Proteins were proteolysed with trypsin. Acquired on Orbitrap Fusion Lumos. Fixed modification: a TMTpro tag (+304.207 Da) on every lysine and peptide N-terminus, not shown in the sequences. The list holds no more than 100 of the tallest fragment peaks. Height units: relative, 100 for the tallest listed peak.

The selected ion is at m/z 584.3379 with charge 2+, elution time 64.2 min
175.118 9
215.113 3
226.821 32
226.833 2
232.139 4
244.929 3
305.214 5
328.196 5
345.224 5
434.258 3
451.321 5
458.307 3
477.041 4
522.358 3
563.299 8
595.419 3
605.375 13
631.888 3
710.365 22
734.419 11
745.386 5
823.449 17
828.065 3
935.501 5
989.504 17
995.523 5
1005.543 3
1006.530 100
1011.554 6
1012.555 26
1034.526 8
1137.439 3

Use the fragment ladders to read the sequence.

The precursor, m/z 584.3379 with charge state 2+, has neutral mass 1166.661 Da.

The y-ion series, read from the C-terminus, with a start of 19.018 (water plus a proton):
y1 175.118: +156.100 = R
y2 232.139: +57.021 = G
y3 345.224: +113.085 = L/I
y4 458.307: +113.083 = L/I
y5 605.375: +147.068 = F
y6 734.419: +129.044 = E
Gap from the last y ion to MH+: 433.25 = E with the terminal +304.21

With a proton (1.007) as the starting point, the b ladder from the N-terminus reads:
b1 434.258: +433.251 = E with the terminal +304.21
b2 563.299: +129.041 = E
b3 710.365: +147.066 = F
b4 823.449: +113.084 = L/I
Interval from the last b ion to the full peptide (MH+ less H2O): 326.21 = a gap that this step does not resolve

Peptide: EEFILGR | calculated mass: 1166.662 Da. Caveat: nothing in these steps tells L from I.

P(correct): 99%
Explained peaks: y1 175.118, y2 232.139, y3 345.224, y4 458.307, y5 605.375, y6 734.419, b1 434.258, b2 563.299, b3 710.365, b4 823.449, y2-NH3 215.113, y3-NH3 328.196, cleaved tag 305.214